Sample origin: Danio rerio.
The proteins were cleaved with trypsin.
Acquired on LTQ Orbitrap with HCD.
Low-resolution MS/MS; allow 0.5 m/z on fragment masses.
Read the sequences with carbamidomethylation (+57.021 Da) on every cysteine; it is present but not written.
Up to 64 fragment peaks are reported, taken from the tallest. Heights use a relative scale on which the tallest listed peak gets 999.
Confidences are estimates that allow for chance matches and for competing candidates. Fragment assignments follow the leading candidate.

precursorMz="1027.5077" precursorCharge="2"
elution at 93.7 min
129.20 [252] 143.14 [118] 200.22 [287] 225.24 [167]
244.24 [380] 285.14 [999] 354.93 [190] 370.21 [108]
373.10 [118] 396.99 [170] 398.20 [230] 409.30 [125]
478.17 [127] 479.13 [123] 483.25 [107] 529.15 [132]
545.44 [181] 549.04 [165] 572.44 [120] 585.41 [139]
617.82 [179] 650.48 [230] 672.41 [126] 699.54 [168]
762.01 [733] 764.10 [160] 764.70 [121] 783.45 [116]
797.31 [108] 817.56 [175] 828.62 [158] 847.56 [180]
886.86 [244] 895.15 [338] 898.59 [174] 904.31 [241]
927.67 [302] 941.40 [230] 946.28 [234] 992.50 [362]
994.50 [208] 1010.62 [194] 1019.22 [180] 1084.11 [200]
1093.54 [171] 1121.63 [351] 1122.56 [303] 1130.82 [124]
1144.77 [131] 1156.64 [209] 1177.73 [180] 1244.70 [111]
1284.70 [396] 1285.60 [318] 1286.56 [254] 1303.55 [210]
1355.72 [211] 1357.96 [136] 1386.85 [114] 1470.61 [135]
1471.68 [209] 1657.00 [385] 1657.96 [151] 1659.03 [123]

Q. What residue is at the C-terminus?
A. Lysine, symbol K.

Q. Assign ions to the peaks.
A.
129.20,y1-H2O
143.14,a2
244.24,y2
285.14,b3
370.21,a4
398.20,b4
478.17,y4
650.48,y6
699.54,b7
992.50,y9
1121.63,y10
1122.56,y10 isotope
1284.70,y11
1285.60,y11 isotope
1355.72,y12
1470.61,y13
1657.00,y15
1657.96,y15 isotope

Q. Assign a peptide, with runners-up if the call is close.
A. AVNLGEDAYETQLTASFPK
P(correct): 0.99

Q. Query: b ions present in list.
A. b3, b4 and b7.

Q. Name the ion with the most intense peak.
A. m/z 285.14: b3, the first 3 residues (AVN), charge 1+.

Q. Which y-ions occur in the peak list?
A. y2, y4, y6, y9, y10, y11, y12, y13 and y15.